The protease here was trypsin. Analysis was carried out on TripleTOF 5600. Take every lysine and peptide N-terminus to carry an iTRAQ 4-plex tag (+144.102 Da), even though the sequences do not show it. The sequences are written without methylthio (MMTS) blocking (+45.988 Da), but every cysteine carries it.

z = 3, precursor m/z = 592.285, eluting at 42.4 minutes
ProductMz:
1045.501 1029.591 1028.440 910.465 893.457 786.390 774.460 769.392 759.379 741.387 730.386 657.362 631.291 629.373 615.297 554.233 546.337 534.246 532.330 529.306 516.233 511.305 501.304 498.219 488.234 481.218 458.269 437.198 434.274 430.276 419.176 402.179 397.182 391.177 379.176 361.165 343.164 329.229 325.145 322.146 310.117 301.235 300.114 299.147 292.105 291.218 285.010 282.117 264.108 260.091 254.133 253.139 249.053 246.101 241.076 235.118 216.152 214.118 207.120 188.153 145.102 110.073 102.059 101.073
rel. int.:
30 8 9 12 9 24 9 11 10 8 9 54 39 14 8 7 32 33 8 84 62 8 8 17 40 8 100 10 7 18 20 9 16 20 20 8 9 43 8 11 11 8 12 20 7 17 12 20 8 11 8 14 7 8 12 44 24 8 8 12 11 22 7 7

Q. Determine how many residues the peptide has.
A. 16 residues.

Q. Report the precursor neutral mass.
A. 1773.833 Da, from (m/z − 1.00728) × 3.

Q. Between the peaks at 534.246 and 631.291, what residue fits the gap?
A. It works out to 97.045, which fits proline (P) (residue mass 97.053).

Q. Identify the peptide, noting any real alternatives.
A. {"ALEAQESGDVPHSGHP": "secure"}

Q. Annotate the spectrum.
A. 458.269 [b3]; 529.306 [b4]; 516.233 [y5-H2O]; 657.362 [b5]; 235.118 [y2-H2O]; 329.229 [b2]; 631.291 [y6]; 534.246 [y5]; 1045.501 [b9]; 110.073 [imm H]; 282.117 [internal HSG]; 379.176 [y4-H2O]; 419.176 [internal HSGH]; 430.276 [a3]; 397.182 [y4]; 629.373 [a5]; 188.153 [a1]; 769.392 [b6-NH3]; 264.108 [internal HSG-H2O]; 301.235 [a2]; 511.305 [b4-H2O]

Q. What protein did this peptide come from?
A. Type II toxin-antitoxin system RatA family toxin (DN052_06805, A0A2W1KLI7), residues 146 to 161.

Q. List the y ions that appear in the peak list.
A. y4, y5 and y6.

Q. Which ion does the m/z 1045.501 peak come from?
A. Ion: b9. m/z: 1045.501. Corresponds to the first 9 residues (ALEAQESGD), charge 1+.